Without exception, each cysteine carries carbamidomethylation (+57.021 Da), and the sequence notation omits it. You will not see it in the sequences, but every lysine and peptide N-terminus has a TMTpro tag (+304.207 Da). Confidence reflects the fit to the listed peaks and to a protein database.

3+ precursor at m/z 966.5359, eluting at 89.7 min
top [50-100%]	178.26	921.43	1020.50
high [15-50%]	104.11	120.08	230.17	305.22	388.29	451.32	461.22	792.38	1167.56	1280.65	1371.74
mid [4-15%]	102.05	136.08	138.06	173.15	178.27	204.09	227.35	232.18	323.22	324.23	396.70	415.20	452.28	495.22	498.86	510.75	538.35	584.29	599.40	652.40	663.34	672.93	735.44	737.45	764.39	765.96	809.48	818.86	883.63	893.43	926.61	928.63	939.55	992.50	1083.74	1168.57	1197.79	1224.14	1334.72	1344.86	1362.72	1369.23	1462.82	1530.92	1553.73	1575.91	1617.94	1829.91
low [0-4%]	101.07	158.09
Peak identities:
y1 +K: 451.32
y2 +K: 883.63
y3²⁺ +L: 498.86
y4 +S: 1083.74
y5 +N: 1197.79
y5²⁺: 599.40
y6 +F: 1344.86
y6²⁺: 672.93
y7²⁺ +E: 737.45
y8 +G: 1530.92
y8²⁺: 765.96
y9 +S: 1617.94
y9²⁺: 809.48
y11²⁺ +FL: 939.55
b1 +F: 452.28
b4 +D[-18.0106]GG: 663.34
b5 +E: 792.38
b6 +E: 921.43
b7 +V: 1020.50
b8 +F: 1167.56
b9 +L: 1280.65
b12 +SGE: 1553.73
b17²⁺: 1224.14
a5: 764.39
a6: 893.43
a7: 992.50
imm. E: 102.05
imm. F: 120.08
tag ion: 305.22
Peptide call: FD[-18.0106]GGEEVFLSGEFNSLKK
Conf.: more likely than not, 80%
Other possibilities: n/a

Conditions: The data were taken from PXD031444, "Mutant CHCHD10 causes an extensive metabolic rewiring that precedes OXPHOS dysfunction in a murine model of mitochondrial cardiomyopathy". The sample was taken from Mus musculus. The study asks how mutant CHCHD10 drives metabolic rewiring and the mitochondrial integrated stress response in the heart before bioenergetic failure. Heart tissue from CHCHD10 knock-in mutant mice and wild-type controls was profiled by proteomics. Sample details: material: heart. Protease for the digest: trypsin. The measurements used Orbitrap Fusion Lumos as the mass spectrometer and HCD for fragmentation.